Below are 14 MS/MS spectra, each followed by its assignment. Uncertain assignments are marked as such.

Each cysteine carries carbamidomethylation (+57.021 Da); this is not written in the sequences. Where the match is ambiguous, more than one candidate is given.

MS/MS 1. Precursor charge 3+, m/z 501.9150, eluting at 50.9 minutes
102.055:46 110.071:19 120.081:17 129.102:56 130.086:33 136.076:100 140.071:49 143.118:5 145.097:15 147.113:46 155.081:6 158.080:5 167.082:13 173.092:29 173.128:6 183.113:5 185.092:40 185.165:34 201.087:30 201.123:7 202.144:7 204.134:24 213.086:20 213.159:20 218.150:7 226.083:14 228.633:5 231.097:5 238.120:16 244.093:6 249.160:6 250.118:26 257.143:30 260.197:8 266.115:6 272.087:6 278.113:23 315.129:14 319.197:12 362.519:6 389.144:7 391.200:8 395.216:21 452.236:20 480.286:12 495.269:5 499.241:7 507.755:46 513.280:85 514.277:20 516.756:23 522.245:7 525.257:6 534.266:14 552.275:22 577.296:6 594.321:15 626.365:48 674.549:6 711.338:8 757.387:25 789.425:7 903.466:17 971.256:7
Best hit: [+42.0106]-KETAENYLGHTAK
Certainty: 0.90
Also possible: nothing close
Elemental formula: C65H102N18O23; Precursor error: -8.9 ppm; Bonds covered: 10 of 12; Protein: Stress-70 protein, mitochondrial (HSPA9, P38646)
Fragment assignments: immonium E 102.055, immonium H 110.071, y1-H2O+ 129.102, y1-NH3+ 130.086, immonium Y 136.076, a1+ 143.118, int(TA-CO) 145.097, y1+ 147.113, int(TA-H2O) 155.081, int(TA) 173.092, int(AE) 201.087, y2-NH3+ 201.123, int(ET-H2O) 213.086, y2+ 218.150, int(EN-H2O) 226.083, y4++ 228.633, int(ET) 231.097, int(EN) 244.093, int(NY-CO) 250.118, y5++ 257.143, int(NY) 278.113, int(AEN) 315.129, y3+ 319.197, int(NYL) 391.200, y7++ 395.216, y8++ 452.236, y5-H2O+ 495.269, y9-H2O++ 507.755, y5+ 513.280, y9++ 516.756, y10++ 552.275, y6+ 626.365, y7+ 789.425, y8+ 903.466

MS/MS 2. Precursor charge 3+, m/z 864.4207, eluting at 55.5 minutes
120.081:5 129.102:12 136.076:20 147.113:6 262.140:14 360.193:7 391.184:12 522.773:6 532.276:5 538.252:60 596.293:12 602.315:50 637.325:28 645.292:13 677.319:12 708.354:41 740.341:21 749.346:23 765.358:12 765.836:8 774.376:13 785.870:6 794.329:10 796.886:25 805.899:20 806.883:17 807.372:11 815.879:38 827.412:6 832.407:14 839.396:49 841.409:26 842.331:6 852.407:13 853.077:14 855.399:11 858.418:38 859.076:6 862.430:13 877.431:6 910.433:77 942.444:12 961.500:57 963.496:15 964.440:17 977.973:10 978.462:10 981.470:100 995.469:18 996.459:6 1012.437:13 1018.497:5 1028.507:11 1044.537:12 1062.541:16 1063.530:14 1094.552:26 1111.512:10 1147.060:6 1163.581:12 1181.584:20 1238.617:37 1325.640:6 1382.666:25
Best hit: GSTDKLPYVTM[+15.9949]GSGSLAAMAVFEDK
Certainty: 0.99
Also possible: nothing close
Elemental formula: C112H179N27O39S2; Precursor error: +4.2 ppm; Bonds covered: 18 of 24; Protein: Proteasome subunit beta type-7 (PSMB7, Q99436)
Fragment assignments: immonium F 120.081, y1-H2O+ 129.102, immonium Y 136.076, y1+ 147.113, y2+ 262.140, int(PYV) 360.193, y3+ 391.184, b10-H2O++ 522.773, y4+ 538.252, b11-H2O++ 596.293, b6+ 602.315, y5+ 637.325, b13++ 677.319, y6+ 708.354, b15-H2O++ 740.341, b15++ 749.346, y15++ 765.358, b16-H2O++ 796.886, b16++ 805.899, y16-H2O++ 806.883, y16-NH3++ 807.372, y16++ 815.879, b17-H2O++ 832.407, y7+ 839.396, b17++ 841.409, prec-H2O+++ 858.418, b8+ 862.430, y8+ 910.433, b19++ 942.444, b9+ 961.500, y9-NH3+ 964.440, b20++ 977.973, y9+ 981.470, y19++ 995.469, b21-H2O++ 1018.497, b10-H2O+ 1044.537, b10+ 1062.541, y10+ 1094.552, y11-H2O+ 1163.581, y11+ 1181.584, y12+ 1238.617, y13+ 1325.640, y14+ 1382.666

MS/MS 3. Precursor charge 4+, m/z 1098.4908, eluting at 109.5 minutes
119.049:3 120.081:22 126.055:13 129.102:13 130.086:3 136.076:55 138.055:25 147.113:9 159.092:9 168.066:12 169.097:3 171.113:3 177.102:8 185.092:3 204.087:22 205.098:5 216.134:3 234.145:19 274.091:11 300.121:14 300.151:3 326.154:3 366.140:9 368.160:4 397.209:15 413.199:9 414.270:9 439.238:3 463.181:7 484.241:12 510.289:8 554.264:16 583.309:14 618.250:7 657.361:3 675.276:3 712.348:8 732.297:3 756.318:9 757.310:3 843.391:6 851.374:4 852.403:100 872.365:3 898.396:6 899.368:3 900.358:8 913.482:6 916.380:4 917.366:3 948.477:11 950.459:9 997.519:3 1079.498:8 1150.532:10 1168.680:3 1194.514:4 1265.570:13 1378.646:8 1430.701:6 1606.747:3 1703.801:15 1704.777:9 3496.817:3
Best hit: GFYPSDIAVEWESSGQPENNYNTTPPMLDSDGSFFLYSK selected as M+1
Certainty: 0.70
Also possible: GFYPSDIAVEWESSGQPENN[+0.9840]YNTTPPMLDSDGSFFLYSK (confidence 0.05); GFYPSDIAVEWESSGQPEN[+0.9840]NYNTTPPMLDSDGSFFLYSK (confidence 0.05); GFYPSDIAVEWESSGQPENNYN[+0.9840]TTPPMLDSDGSFFLYSK (confidence 0.05)
Protein: Immunoglobulin heavy constant gamma 3 (IGHG3, P01860)
Fragment assignments for the first candidate: immonium F 120.081, y1-H2O+ 129.102, y1-NH3+ 130.086, immonium Y 136.076, y1+ 147.113, immonium W 159.092, int(AV) 171.113, a2+ 177.102, int(PS) 185.092, b2+ 205.098, y2-H2O+ 216.134, y2+ 234.145, int(PSD) 300.121, int(PPM) 326.154, b3+ 368.160, y3+ 397.209, int(PSDI) 413.199, int(PPML) 439.238, int(YPSD) 463.181, int(PSDIA) 484.241, y4+ 510.289, int(PPMLD) 554.264, int(PSDIAV) 583.309, int(PENNY) 618.250, y5+ 657.361, int(PENNYN) 732.297, y15-H2O++ 843.391, y15++ 852.403, y8+ 948.477, b9+ 950.459, b10+ 1079.498, y10+ 1150.532, b11+ 1265.570, y12+ 1378.646, y14+ 1606.747, y15+ 1703.801

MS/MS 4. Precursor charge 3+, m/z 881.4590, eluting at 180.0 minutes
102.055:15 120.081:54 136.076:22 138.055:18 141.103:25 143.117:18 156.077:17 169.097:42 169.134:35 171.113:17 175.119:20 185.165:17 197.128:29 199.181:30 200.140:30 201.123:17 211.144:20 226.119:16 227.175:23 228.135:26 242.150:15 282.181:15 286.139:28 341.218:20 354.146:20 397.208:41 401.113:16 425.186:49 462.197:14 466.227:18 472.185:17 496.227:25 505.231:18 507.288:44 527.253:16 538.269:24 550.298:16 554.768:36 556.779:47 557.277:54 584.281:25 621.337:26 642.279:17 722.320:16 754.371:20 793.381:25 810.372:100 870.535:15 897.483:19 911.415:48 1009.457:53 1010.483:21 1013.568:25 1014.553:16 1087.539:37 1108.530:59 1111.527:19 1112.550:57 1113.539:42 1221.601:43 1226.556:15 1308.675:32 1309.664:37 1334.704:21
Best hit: HIADLAGN[+0.9840]SEVILPVPAFNVINGGSH
Certainty: 0.90
Also possible: nothing close
Elemental formula: C118H184N32O37; Precursor error: +1.9 ppm; Bonds covered: 10 of 25; Protein: Alpha-enolase (ENO1, P06733)
Fragment assignments: immonium E 102.055, immonium F 120.081, y1+ 156.077, int(LAG) 242.150, b10-H2O++ 496.227, b10++ 505.231, b5+ 550.298, b11++ 554.768, y11++ 556.779, y11++ isotope 557.277, y6+ 584.281, b6+ 621.337, b8+ 793.381, b10+ 1009.457, b11+ 1108.530, y11+ 1112.550, b12+ 1221.601, y13+ 1308.675, b13+ 1334.704

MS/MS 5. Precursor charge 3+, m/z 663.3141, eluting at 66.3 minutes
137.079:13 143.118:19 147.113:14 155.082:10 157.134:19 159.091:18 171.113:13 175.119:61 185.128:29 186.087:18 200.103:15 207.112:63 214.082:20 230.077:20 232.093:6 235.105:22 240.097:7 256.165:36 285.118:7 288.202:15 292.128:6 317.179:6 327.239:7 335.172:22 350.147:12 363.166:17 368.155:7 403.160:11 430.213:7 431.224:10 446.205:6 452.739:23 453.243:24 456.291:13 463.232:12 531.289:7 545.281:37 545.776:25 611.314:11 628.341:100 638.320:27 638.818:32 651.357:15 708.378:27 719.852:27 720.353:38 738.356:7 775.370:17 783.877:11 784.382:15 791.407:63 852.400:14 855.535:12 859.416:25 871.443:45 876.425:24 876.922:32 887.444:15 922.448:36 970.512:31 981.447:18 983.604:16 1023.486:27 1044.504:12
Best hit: YAN[+0.9840]TVLSGGTTMYPGIADR
Certainty: 0.85
Also possible: YANTVLSGGTTMYPGIADR selected as M+1 (confidence 0.05)
Elemental formula: C86H134N22O30S; Precursor error: -7.6 ppm; Bonds covered: 8 of 18
Fragment assignments for the first candidate: y1+ 175.119, a2+ 207.112, b2+ 235.105, y5+ 531.289, y6-NH3+ 611.314, y6+ 628.341, y14++ 719.852, y14++ isotope 720.353, y7+ 791.407, y8+ 922.448, y9+ 1023.486

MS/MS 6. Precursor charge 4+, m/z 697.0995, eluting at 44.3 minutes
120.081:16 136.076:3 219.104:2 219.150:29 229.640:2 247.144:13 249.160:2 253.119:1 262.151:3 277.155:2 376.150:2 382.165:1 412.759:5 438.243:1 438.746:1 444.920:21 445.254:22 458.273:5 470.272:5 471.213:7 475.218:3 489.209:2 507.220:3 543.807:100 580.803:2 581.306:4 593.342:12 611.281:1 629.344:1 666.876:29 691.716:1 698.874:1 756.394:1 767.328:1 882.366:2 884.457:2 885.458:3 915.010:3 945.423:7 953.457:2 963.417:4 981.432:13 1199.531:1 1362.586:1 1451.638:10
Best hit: NFM[+15.9949]RQECLDSRFVFDRPLPVSR
Certainty: 0.90
Also possible: nothing close
Elemental formula: C121H189N37O35S2; Precursor error: +3.6 ppm; Bonds covered: 7 of 21; Protein: Proteasome subunit alpha type-1 (PSMA1, P25786)
Fragment assignments: immonium F 120.081, int(FV-CO) 219.150, y4++ 229.640, int(FV) 247.144, y2+ 262.151, y7++ 412.759, y11+++ 444.920, y11+++ isotope 445.254, y4+ 458.273, y8++ 470.272, y9++ 543.807, y10++ 593.342, y11++ 666.876, b15++ 981.432

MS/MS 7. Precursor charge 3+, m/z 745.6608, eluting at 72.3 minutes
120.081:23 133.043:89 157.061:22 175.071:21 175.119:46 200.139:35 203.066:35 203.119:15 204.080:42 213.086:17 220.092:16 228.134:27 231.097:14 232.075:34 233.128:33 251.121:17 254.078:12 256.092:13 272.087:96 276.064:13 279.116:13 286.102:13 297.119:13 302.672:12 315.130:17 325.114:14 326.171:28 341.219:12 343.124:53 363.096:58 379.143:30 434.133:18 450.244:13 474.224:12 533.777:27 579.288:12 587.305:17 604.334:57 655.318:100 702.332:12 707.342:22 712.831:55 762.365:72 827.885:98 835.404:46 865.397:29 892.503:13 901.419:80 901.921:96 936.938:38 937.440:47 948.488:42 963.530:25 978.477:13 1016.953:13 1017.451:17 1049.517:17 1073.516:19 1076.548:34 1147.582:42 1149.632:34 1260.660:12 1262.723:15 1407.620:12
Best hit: SDCAFMVDNEAIYDICRR
Certainty: 0.99
Also possible: nothing close
Elemental formula: C92H143N27O32S3; Precursor error: +2.3 ppm; Bonds covered: 10 of 17
Fragment assignments: immonium F 120.081, immonium C(cam) 133.043, a2+ 175.071, y1+ 175.119, b2+ 203.066, int(CA-CO) 204.080, int(CA) 232.075, int(FM-CO) 251.121, int(DC) 276.064, int(FM) 279.116, int(NEA-H2O) 297.119, y4++ 302.672, int(NEA) 315.130, b3+ 363.096, int(CAF) 379.143, b4+ 434.133, y3-NH3+ 474.224, y8++ 533.777, y4-NH3+ 587.305, y4+ 604.334, y10++ 655.318, y5-NH3+ 702.332, y11++ 712.831, y12++ 762.365, y13++ 827.885, y6-NH3+ 865.397, y14++ 901.419, y14++ isotope 901.921, y15++ 936.938, y15++ isotope 937.440, y7-NH3+ 978.477, y16++ 1016.953, y16++ isotope 1017.451, y8-NH3+ 1049.517, y11-NH3+ 1407.620

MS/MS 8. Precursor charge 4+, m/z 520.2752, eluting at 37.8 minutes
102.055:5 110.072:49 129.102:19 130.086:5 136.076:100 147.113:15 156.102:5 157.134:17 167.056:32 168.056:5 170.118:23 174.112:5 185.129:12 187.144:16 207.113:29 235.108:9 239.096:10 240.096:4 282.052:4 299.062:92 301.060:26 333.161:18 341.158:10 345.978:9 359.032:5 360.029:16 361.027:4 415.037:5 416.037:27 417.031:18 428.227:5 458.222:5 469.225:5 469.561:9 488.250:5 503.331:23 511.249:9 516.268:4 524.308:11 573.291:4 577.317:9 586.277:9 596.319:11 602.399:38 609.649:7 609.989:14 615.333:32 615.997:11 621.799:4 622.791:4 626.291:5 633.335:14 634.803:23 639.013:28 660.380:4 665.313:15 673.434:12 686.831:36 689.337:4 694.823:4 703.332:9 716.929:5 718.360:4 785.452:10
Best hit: YANCHLARAPNHAVVTRK
Certainty: 0.99
Also possible: nothing close
Elemental formula: C89H144N32O24S; Precursor error: -1.7 ppm; Bonds covered: 10 of 17; Protein: Serotransferrin (TF, P02787)
Fragment assignments: immonium H 110.072, y1-H2O+ 129.102, y1-NH3+ 130.086, immonium Y 136.076, y1+ 147.113, int(LA-CO) 157.134, int(LA) 185.129, a2+ 207.113, b2+ 235.108, b12+++ 469.225, b12+++ isotope 469.561, y4+ 503.331, y15+++ 577.317, y5+ 602.399, y16+++ 615.333, b11-NH3++ 626.291, b11++ 634.803, y17+++ 639.013, y6+ 673.434, b12-NH3++ 694.823, b12++ 703.332, y13++ 716.929, y14++ 785.452

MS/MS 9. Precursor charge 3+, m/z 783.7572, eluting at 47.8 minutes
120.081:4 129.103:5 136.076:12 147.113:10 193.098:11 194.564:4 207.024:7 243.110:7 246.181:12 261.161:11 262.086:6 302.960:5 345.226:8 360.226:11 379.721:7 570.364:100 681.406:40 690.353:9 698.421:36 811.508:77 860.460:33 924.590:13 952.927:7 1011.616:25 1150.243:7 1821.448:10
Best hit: GYPGGIHEVSVNQSLLQPLNVK
Certainty: 0.90
Also possible: nothing close
Elemental formula: C105H169N29O32; Precursor error: +0.4 ppm; Bonds covered: 8 of 21; Protein: Keratin, type II cytoskeletal 2 epidermal (KRT2, P35908)
Fragment assignments: y1-H2O+ 129.103, immonium Y 136.076, y1+ 147.113, a2+ 193.098, int(NQ) 243.110, y2+ 246.181, y3+ 360.226, y5+ 570.364, y6+ 698.421, y7+ 811.508, y8+ 924.590, y9+ 1011.616

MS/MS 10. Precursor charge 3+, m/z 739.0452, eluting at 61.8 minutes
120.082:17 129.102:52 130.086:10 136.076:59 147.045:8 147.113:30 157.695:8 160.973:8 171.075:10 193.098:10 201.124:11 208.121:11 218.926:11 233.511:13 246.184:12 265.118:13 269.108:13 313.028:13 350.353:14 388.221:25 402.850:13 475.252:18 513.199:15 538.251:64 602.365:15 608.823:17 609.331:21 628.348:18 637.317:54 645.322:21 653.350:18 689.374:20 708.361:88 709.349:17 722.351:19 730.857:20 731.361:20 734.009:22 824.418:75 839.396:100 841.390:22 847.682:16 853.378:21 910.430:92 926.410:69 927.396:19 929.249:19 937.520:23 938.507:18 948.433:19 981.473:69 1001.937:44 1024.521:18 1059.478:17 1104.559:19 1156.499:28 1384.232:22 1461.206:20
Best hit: KLPYVTMGSGSLAAMAVFEDK
Certainty: 0.90
Also possible: nothing close
Elemental formula: C99H159N23O30S2; Precursor error: +3.3 ppm; Bonds covered: 7 of 20; Protein: Proteasome subunit beta type-7 (PSMB7, Q99436)
Fragment assignments: immonium F 120.082, y1-H2O+ 129.102, y1-NH3+ 130.086, immonium Y 136.076, y1+ 147.113, int(VT) 201.124, y4+ 538.251, b12-H2O++ 608.823, b12-H2O++ isotope 609.331, y5+ 637.317, b13++ 653.350, y6+ 708.361, y7+ 839.396, y8+ 910.430, y9+ 981.473, b11-NH3+ 1104.559

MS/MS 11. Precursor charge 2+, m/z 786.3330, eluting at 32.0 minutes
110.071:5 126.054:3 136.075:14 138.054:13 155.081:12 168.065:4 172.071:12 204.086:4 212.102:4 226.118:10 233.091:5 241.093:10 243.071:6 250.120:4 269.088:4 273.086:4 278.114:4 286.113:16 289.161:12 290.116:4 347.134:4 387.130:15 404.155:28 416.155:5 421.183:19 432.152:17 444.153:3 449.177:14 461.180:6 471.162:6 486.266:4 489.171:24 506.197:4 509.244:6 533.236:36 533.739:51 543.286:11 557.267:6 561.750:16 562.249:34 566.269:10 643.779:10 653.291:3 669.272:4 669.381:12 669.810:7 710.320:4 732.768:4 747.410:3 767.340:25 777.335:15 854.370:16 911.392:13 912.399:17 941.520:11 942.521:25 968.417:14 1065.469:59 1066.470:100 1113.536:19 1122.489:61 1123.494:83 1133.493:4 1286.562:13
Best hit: GGGNYGPGGSGGSGGYGGR selected as M+1
Certainty: 0.90
Also possible: nothing close
Elemental formula: C63H91N23O25; Bonds covered: 13 of 18; Protein: Heterogeneous nuclear ribonucleoproteins A2/B1 (HNRNPA2B1, P22626)
Fragment assignments: immonium Y 136.075, b3+ 172.071, int(GPG) 212.102, b4-NH3+ 269.088, int(GGY) 278.114, b4+ 286.113, y3+ 289.161, a5+ 421.183, b5-NH3+ 432.152, b5+ 449.177, b6-NH3+ 489.171, b6+ 506.197, y5+ 509.244, y13++ 533.236, y13++ isotope 533.739, y14++ 561.750, y14++ isotope 562.249, y6+ 566.269, y7+ 653.291, y8+ 710.320, y9+ 767.340, y10+ 854.370, y11+ 911.392, y11+ isotope 912.399, y12+ 968.417, y13+ 1065.469, y13+ isotope 1066.470, y14+ 1122.489, y14+ isotope 1123.494

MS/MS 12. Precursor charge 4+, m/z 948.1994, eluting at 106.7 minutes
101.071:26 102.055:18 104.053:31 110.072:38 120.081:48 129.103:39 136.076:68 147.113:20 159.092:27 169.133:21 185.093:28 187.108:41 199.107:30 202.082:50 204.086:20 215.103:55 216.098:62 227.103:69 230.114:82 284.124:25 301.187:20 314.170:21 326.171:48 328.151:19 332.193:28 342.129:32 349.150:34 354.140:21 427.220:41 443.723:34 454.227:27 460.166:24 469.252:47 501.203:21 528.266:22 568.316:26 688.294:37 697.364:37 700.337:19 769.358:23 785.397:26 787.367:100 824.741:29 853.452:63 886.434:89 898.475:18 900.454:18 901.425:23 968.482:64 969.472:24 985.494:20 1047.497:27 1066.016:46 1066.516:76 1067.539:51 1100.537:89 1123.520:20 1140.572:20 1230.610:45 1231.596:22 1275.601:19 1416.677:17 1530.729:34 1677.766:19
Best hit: TPEVTCVVVDVSQEDPEVQFNWYVDGVEVHNAK selected as M+1
Certainty: 0.90
Also possible: nothing close
Elemental formula: C167H250N42O57S; Bonds covered: 22 of 32; Protein: Immunoglobulin heavy constant gamma 4 (IGHG4, P01861)
Fragment assignments: immonium Q 101.071, immonium E 102.055, immonium H 110.072, immonium F 120.081, y1-H2O+ 129.103, immonium Y 136.076, y1+ 147.113, immonium W 159.092, int(VS) 187.108, b2+ 199.107, int(VD) 215.103, int(SQ) 216.098, int(PE) 227.103, int(VVD) 314.170, int(PEV) 326.171, b3+ 328.151, y3+ 332.193, int(EDP) 342.129, b4+ 427.220, int(PEVQ) 454.227, int(SQED) 460.166, y4+ 469.252, b5+ 528.266, y5+ 568.316, b6+ 688.294, y6+ 697.364, y12-NH3++ 700.337, b7-H2O+ 769.358, b7+ 787.367, y8+ 853.452, b8+ 886.434, y9+ 968.482, b9+ 985.494, y18++ 1066.016, y18++ isotope 1066.516, y10+ 1067.539, b10+ 1100.537, y19++ 1123.520, y11+ 1230.610, y12+ 1416.677, y13+ 1530.729

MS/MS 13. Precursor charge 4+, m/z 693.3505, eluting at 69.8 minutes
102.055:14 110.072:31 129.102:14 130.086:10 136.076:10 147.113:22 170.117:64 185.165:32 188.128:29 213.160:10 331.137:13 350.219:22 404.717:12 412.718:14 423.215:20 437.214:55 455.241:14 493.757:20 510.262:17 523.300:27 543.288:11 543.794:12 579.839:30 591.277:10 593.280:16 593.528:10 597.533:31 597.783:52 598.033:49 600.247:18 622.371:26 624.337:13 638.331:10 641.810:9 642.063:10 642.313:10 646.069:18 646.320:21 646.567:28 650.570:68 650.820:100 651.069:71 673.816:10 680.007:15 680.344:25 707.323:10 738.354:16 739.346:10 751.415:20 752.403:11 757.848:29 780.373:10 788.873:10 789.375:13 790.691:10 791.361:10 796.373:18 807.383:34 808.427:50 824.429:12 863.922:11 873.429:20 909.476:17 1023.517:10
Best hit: [+43.0058]-KVLHEAEGHIVTCETNTGEVYRGK
Certainty: 0.90
Also possible: nothing close
Elemental formula: C117H188N36O40S; Precursor error: +8.1 ppm; Bonds covered: 13 of 23; Protein: Small nuclear ribonucleoprotein Sm D3 (SNRPD3, P62318)
Fragment assignments: immonium E 102.055, immonium H 110.072, y1-H2O+ 129.102, y1-NH3+ 130.086, immonium Y 136.076, y1+ 147.113, int(VLH) 350.219, y7++ 404.717, int(EGHI) 437.214, y8++ 455.241, y4+ 523.300, y21++++ 597.533, y21++++ isotope 597.783, y21++++ 2nd isotope 598.033, y5+ 622.371, y23++++ 650.570, y23++++ isotope 650.820, y23++++ 2nd isotope 651.069, y12++ 707.323, y6+ 751.415, y13++ 757.848, y21+++ 796.373, y14++ 807.383, y7+ 808.427, y15++ 863.922, y8+ 909.476, y9+ 1023.517

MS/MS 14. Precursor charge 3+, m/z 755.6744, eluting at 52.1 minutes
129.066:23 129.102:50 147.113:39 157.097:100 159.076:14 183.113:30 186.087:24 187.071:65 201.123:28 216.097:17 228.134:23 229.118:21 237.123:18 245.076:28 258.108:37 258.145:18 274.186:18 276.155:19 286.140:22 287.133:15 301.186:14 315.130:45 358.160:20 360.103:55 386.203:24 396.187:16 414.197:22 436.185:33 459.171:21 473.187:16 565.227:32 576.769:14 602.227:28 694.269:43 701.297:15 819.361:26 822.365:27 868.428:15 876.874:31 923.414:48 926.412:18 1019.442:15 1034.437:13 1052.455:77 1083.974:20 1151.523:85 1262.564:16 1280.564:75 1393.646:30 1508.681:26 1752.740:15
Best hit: VGAGEVDEDLEVETKEECEK
Certainty: 0.99
Also possible: nothing close
Elemental formula: C92H149N23O41S; Precursor error: +0.5 ppm; Bonds covered: 17 of 19; Protein: Splicing factor 45 (RBM17, Q96I25)
Fragment assignments: int(GA) 129.066, a2+ 129.102, y1+ 147.113, b2+ 157.097, int(GE-CO) 159.076, int(GAG) 186.087, int(GE) 187.071, int(EV-CO) 201.123, b3+ 228.134, int(EV) 229.118, int(DE) 245.076, int(AGE) 258.108, y2-H2O+ 258.145, y2+ 276.155, int(GEV) 286.140, int(GAGE) 315.130, int(EDL) 358.160, int(DED) 360.103, a5+ 386.203, b5-H2O+ 396.187, b5+ 414.197, y3+ 436.185, int(VDED) 459.171, int(EVDE) 473.187, y4+ 565.227, y5+ 694.269, y13++ 819.361, y6+ 822.365, y14++ 876.874, y7+ 923.414, y15++ 926.412, y17++ 1019.442, y8-H2O+ 1034.437, y8+ 1052.455, y9+ 1151.523, y10-H2O+ 1262.564, y10+ 1280.564, y11+ 1393.646, y12+ 1508.681, y14+ 1752.740

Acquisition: The analysed material came from Homo sapiens. The experiment used HCD for fragmentation.